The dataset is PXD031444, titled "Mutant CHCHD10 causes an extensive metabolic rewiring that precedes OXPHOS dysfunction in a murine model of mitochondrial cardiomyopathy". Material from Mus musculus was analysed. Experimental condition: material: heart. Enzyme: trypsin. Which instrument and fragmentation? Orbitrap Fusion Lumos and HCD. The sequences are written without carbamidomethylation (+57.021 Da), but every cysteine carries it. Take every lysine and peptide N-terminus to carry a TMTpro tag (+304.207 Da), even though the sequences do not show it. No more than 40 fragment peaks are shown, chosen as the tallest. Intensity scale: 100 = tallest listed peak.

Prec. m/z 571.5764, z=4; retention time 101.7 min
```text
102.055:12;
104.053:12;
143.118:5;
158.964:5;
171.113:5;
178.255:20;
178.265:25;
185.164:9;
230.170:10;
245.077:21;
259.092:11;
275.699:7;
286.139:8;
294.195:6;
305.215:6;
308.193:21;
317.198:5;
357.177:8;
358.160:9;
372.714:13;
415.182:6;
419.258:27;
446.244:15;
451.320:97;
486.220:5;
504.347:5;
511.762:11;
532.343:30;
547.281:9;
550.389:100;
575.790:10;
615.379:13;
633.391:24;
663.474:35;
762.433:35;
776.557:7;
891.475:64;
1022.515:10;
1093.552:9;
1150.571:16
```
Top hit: NLTEEMAGLDEIIVK - 0.99
Modified residues: only the fixed ones | Elemental formula: C88[13C]14H173N19[15N]4O32S | Precursor mass error: +3.3 ppm | Share of listed intensity explained: 78% | Protein match: Myosin-7 (Myh7, Q91Z83) | Protein positions: 977-991 | Order not shown by the fragments: L9-E11
Peak annotations: imm(E) = 102.055, imm(M) = 104.053, GL-CO internal = 143.118, GL internal = 171.113, DE internal = 245.077, EE internal = 259.092, y2²⁺ = 275.699, GLD internal = 286.139, cleaved tag = 305.215, AGLD internal = 357.177, LDE internal = 358.160, GLDE internal = 415.182, b1 = 419.258, y1 = 451.320, a2 = 504.347, b2 = 532.343, y2 = 550.389, b3-H2O = 615.379, b3 = 633.391, y3 = 663.474, b4 = 762.433, y4 = 776.557, b5 = 891.475, b6 = 1022.515, b7 = 1093.552, b8 = 1150.571